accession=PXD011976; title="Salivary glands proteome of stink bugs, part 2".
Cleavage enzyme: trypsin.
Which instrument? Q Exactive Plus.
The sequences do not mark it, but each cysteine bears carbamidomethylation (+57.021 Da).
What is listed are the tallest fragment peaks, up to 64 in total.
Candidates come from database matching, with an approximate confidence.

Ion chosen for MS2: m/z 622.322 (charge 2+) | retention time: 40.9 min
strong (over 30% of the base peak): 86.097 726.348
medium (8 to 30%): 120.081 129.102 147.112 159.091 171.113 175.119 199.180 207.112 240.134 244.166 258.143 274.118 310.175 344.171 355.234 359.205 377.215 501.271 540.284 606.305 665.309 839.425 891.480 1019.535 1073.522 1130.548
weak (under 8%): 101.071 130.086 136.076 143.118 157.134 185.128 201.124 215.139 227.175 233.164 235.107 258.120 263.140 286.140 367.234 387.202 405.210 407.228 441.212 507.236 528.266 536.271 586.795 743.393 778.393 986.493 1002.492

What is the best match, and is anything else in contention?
{"IGSFIGEVMYK": "very high"}

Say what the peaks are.
immonium L/I 86.097, immonium F 120.081, y1-H2O 129.102, y1-NH3 130.086, immonium Y 136.076, a2 143.118, y1 147.112, b2 171.113, internal-SF-CO 207.112, internal-SF 235.107, b3-H2O 240.134, b3 258.143, internal-GEV 286.140, y2 310.175, a4 377.215, b4-H2O 387.202, b4 405.210, y3 441.212, y9-H2O++ 528.266, y4 540.284, y6 726.348, y7 839.425, y8 986.493, y9 1073.522, y10 1130.548

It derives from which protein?
EF-hand domain-containing protein (NEZAVI_LOCUS15811, A0A9P0HVQ6), residues 384 to 394 (shared; other genes: 1).

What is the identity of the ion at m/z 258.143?
Assignment for m/z 258.143: b3, i.e. the first 3 residues (IGS), charge 1+.